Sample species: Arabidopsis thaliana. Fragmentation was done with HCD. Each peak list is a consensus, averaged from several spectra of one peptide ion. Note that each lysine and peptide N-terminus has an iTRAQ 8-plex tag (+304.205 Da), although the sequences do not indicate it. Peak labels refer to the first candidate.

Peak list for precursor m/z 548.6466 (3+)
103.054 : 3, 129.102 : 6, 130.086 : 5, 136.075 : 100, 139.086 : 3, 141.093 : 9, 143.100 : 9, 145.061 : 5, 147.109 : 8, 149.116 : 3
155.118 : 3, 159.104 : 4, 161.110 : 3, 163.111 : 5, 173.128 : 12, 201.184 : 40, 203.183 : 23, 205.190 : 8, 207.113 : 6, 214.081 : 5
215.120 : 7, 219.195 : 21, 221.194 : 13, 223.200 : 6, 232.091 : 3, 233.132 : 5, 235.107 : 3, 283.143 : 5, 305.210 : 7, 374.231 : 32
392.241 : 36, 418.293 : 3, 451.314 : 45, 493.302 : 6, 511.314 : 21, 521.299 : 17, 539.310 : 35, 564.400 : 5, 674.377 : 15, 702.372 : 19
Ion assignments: 451.314 -> y1 +K, 564.400 -> y2 +L, 392.241 -> b1 +S, 539.310 -> b2 +F, 702.372 -> b3 +Y, 521.299 -> b2-H2O, 511.314 -> a2, 674.377 -> a3, 145.061 -> int(SG), 207.113 -> int(FS-CO), 214.081 -> int(SGS-H2O), 232.091 -> int(SGS), 235.107 -> int(FS), 136.075 -> imm Y, 305.210 -> whole tag
Best match: SFYFSGSLK - near certain
Modified residues: only the fixed ones; Intensity explained: 57%; Source protein: Aspartyl protease AED3 (AED3, O04496); Protein positions: 261-269; Organism: Arabidopsis thaliana; Order not shown by the fragments: F4-S7